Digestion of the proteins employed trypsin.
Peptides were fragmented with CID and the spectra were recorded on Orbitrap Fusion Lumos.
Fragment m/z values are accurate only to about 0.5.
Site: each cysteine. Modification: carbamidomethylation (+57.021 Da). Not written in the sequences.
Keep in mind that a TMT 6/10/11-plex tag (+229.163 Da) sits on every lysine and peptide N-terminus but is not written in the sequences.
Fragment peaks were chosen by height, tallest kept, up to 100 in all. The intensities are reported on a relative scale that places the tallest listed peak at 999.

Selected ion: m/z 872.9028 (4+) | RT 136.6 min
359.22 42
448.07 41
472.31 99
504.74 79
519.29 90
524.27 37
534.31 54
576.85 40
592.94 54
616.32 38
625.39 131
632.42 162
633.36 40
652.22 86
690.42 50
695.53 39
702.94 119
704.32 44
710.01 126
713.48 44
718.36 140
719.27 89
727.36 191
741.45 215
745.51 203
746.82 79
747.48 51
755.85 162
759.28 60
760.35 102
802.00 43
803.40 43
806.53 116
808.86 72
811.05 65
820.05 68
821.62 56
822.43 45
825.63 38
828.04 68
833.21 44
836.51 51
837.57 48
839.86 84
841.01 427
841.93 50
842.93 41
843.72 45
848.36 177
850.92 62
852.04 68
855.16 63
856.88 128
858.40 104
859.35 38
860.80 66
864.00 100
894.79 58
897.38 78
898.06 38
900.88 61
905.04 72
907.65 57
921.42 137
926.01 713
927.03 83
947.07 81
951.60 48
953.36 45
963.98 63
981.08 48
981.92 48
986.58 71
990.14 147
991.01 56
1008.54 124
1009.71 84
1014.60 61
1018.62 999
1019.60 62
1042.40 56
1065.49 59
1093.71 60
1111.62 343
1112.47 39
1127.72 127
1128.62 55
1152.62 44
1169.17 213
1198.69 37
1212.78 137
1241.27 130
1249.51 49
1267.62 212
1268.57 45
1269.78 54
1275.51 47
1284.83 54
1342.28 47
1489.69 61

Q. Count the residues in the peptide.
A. A total of 30 residues.

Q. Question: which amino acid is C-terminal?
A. Arginine, R.

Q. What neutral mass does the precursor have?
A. Computed: 3487.582 Da. Method: (m/z − 1.00728) × 4.

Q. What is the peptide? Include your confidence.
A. EICSSDSGSDWGQGIYLTHSQGFDIASEGR (0.99)

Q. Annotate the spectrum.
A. b1+ = 359.22 | b2+ = 472.31 | y5+ = 519.29 | y6+ or b3+ = 632.42 | y13++ = 702.94 | b11++ = 727.36 | y20+++ = 741.45 | y7+ = 747.48 | b12++ = 755.85 | b5+ = 806.53 | y15++ = 841.01 | y24+++ = 856.88 | b15++ = 905.04 | b6+ = 921.42 | y17++ = 926.01 | y9+ = 951.60 | b16++ = 986.58 | y18++ = 990.14 | b7+ = 1008.54 | b7+ isotope = 1009.71 | y19++ = 1018.62 | b8+ = 1065.49 | b18++ = 1093.71 | y20++ = 1111.62 | b9+ = 1152.62 | y21++ = 1169.17 | y22++ = 1212.78 | y23++ = 1241.27 | b10+ = 1267.62 | b10+ isotope = 1268.57 | b21++ = 1269.78 | y24++ = 1284.83 | y25++ = 1342.28

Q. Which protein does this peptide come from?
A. A-kinase anchor protein 9 (AKAP9, Q99996), residues 2899 to 2928.

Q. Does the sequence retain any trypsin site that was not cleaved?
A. No.

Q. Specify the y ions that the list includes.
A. y5, y7, y9, y13, y15, y17, y18, y19, y20, y21, y22, y23, y24 and y25.

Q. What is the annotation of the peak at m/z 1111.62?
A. It is y20++ at m/z 1111.62: the last 20 residues (WGQGIYLTHSQGFDIASEGR), charge 2+.